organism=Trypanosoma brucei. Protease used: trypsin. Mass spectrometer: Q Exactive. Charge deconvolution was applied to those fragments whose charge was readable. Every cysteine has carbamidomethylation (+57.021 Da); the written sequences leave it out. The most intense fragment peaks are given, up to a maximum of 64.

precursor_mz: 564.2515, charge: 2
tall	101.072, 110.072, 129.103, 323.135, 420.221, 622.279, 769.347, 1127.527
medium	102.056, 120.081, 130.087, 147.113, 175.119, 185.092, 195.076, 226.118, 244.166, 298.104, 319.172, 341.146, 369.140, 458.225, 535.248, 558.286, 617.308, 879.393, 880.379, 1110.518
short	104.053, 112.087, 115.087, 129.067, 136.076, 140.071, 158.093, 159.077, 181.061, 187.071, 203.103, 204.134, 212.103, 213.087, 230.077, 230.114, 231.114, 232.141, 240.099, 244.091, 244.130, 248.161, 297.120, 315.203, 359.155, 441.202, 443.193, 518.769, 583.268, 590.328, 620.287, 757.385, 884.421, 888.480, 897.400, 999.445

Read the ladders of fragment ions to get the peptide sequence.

The precursor ion at m/z 564.2515 carries charge 2+, so its neutral mass is 1126.488 Da.

Here is the y series, read from the C-terminus and starting from water plus a proton (19.018):
y1 175.119: +156.101 = R
y2 232.141: +57.022 = G
y3 319.172: +87.031 = S
y4 420.221: +101.049 = T
y5 535.248: +115.027 = D
y6 622.279: +87.031 = S
y7 769.347: +147.068 = F
y8 897.400: +128.053 = Q
Between the last y ion and the whole peptide (MH+): 230.10 = possibly E + T, or M + V

The steps fix (230.10 Da)QFSDTSGR, where a mass stands for residues that they leave open.

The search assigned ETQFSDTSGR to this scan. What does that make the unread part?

The gap of 230.10 is ET, calculated 230.090.
The peptide's calculated mass is 1126.489 Da.

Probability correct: 0.99
Annotated peaks: 175.119: y1, 232.141: y2, 319.172: y3, 420.221: y4, 535.248: y5, 622.279: y6, 769.347: y7, 897.400: y8, 359.155: b3, 158.093: y1-NH3, 879.393: y8-H2O, 880.379: y8-NH3, 213.087: b2-H2O, 341.146: b3-H2O, 102.056: a1, 203.103: a2, 101.072: imm Q, 112.087: imm R-NH3, 120.081: imm F